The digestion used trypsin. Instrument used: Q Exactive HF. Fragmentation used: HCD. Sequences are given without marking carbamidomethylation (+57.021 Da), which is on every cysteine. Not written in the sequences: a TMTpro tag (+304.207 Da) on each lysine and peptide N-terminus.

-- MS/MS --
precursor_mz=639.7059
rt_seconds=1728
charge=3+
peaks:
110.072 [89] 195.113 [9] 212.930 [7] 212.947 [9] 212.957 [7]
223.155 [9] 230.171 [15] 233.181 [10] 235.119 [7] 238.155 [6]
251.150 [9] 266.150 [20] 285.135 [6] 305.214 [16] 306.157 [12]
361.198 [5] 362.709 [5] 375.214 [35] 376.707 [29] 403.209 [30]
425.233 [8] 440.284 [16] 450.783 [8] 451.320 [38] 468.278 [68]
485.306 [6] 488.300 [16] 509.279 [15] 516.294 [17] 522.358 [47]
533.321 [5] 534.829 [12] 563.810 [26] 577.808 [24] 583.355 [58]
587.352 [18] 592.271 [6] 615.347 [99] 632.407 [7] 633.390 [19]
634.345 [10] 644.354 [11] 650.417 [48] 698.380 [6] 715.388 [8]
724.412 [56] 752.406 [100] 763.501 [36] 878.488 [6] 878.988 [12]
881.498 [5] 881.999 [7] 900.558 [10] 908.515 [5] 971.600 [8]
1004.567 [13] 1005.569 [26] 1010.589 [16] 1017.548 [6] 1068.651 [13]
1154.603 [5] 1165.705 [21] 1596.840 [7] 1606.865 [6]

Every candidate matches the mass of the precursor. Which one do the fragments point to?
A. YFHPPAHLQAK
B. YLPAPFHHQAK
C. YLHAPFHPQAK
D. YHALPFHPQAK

A - YFHPPAHLQAK. Matches (b and y ions) = 22 for A, 6 for B, 7 for C and 7 for D.

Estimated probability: 99%
Marked peaks:
m/z 451.320: y(1)
m/z 522.358: y(2)
m/z 650.417: y(3)
m/z 763.501: y(4)
m/z 900.558: y(5)
m/z 450.783: y(5)++
m/z 971.600: y(6)
m/z 1068.651: y(7)
m/z 534.829: y(7)++
m/z 1165.705: y(8)
m/z 583.355: y(8)++
m/z 468.278: b(1)
m/z 615.347: b(2)
m/z 752.406: b(3)
m/z 376.707: b(3)++
m/z 425.233: b(4)++
m/z 1017.548: b(6)
m/z 509.279: b(6)++
m/z 1154.603: b(7)
m/z 577.808: b(7)++
m/z 634.345: b(8)++
m/z 698.380: b(9)++
m/z 632.407: y(3)-H2O
m/z 633.390: y(3)-NH3
m/z 440.284: a(1)
m/z 587.352: a(2)
m/z 724.412: a(3)
m/z 195.113: int. PP
m/z 223.155: int. HL-CO
m/z 235.119: int. HP
m/z 251.150: int. HL
m/z 266.150: int. PPA
m/z 285.135: int. FH
m/z 306.157: int. PAH
m/z 403.209: int. HPPA
m/z 516.294: int. PPAHL
m/z 644.354: int. PPAHLQ
m/z 110.072: immonium H
m/z 305.214: whole tag